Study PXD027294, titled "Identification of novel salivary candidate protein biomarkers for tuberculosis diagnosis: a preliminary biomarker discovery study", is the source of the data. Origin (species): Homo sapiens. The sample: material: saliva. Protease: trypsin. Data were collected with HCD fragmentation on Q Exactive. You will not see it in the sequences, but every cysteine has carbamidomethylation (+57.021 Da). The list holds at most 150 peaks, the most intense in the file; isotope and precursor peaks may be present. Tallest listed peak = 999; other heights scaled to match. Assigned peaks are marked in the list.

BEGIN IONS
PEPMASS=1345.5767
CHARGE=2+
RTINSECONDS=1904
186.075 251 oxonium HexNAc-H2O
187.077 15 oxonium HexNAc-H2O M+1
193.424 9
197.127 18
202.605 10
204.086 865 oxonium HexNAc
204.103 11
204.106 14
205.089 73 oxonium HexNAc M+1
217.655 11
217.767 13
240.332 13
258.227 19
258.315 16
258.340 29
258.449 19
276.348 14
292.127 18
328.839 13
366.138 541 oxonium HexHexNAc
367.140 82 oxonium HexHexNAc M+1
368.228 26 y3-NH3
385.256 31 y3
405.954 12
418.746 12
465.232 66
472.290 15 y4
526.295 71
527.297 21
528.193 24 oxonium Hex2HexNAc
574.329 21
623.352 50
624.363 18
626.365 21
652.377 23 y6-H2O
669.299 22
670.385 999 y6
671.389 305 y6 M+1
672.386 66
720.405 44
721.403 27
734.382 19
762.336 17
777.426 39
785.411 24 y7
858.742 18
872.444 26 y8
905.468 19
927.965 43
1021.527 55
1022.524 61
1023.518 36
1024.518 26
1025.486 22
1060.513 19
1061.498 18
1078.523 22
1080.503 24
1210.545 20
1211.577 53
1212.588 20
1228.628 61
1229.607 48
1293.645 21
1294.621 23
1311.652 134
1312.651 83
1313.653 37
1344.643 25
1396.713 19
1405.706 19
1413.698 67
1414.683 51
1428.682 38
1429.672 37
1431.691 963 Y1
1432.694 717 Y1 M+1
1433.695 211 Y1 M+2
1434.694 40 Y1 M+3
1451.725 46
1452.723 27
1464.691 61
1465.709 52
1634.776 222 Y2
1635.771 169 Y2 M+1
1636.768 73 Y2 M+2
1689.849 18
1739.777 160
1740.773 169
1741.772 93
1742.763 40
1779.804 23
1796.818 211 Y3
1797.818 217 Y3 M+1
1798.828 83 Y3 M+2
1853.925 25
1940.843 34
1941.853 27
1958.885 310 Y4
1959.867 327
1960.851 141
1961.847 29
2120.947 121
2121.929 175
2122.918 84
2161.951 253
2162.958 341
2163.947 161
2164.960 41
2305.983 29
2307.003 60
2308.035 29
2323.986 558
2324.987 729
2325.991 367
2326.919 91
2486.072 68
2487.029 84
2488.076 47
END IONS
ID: EN[Glycan:HexNAc4Hex4]ISDPTSPLR with an M+1 precursor
Conf.: high
Formula: C107H177N19O60
From protein: Immunoglobulin J chain (JCHAIN, P01591)
Position in protein: 70-80
Taxon: Homo sapiens
Observed mass: 2689.139 Da (M+1 peak)
Residues the ladder does not order: E1-I3, P6-T7, P9-R11